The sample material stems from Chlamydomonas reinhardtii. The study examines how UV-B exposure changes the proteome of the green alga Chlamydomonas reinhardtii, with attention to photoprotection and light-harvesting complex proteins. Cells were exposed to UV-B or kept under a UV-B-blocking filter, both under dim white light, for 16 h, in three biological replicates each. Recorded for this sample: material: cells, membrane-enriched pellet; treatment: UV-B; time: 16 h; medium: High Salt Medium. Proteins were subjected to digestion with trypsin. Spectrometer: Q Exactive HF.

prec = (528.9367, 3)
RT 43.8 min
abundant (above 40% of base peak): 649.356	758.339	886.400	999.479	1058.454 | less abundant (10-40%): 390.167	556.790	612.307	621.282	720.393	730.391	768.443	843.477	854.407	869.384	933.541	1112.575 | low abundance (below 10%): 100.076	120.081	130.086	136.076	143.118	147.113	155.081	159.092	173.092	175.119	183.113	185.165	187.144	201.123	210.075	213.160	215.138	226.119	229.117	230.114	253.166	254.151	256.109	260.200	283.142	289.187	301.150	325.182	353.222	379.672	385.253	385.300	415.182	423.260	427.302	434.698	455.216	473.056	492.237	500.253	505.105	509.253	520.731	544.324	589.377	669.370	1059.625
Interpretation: ATATQILQHEWMR (confidence 0.99)
PTMs: none
Chemical formula: C69H109N21O20S
Theoretical neutral mass: 1583.7878 Da
Error: +0.3 ppm
Cleavages seen: 8 of 12
From protein: Uncharacterized protein (CHLRE_17g705000v5, A8IPQ9)
Species: Chlamydomonas reinhardtii
Neutral mass: 1583.788 Da
Fragment matches: 155.081 -> b2-18 | 159.092 -> W immonium | 173.092 -> b2 | 175.119 -> y1 | 226.119 -> b3-18 | 230.114 -> int TQ | 283.142 -> int ATQ-18 | 301.150 -> int ATQ | 379.672 -> y5(2+) | 434.698 -> y6-18(2+) | 455.216 -> b5-18 | 492.237 -> y3 | 500.253 -> y7(2+) | 556.790 -> y8(2+) | 612.307 -> y9-17(2+) | 621.282 -> y4 | 758.339 -> y5 | 869.384 -> y6-17 | 886.400 -> y6 | 999.479 -> y7 | 1112.575 -> y8